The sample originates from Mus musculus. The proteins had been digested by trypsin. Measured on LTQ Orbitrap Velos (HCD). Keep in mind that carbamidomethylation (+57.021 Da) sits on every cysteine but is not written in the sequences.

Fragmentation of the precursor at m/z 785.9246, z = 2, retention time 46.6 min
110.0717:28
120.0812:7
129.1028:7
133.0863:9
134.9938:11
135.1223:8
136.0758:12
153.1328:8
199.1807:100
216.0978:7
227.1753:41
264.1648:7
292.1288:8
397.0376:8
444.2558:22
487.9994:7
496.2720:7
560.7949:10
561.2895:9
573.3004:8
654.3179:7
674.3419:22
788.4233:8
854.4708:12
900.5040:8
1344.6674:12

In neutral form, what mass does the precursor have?
Using (m/z − 1.00728) × 2, the mass is 1569.835 Da.

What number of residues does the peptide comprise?
13 residues in total.

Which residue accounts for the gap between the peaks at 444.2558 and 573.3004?
The two peaks differ by 129.0446; this matches glutamate (E), residue mass 129.0426.

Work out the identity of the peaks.
- 153.1328: y1 +K(+6.02)
- 444.2558: y3 +YQ
- 573.3004: y4 +E
- 674.3419: y5 +T
- 900.5040: y7 +LL
- 1344.6674: y11
- 227.1753: b2 +II
- 135.1223: y1-18
- 264.1648: y2-17
- 654.3179: b6-17
- 199.1807: a2
- 216.0978: int(NT)
- 292.1288: int(YQ)
- 136.0758: imm Y

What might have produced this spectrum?
- IINTDNLLTEYQK(+6.02) 99%

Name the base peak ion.
m/z 199.1807 corresponds to a2, i.e. the first 2 residues (II), charge 1+, minus CO.

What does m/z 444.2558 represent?
The ion y3 accounts for m/z 444.2558: the last 3 residues (YQK), charge 1+.

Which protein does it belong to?
Little elongation complex subunit 1 (Ice1, E9Q286), residues 43 to 55.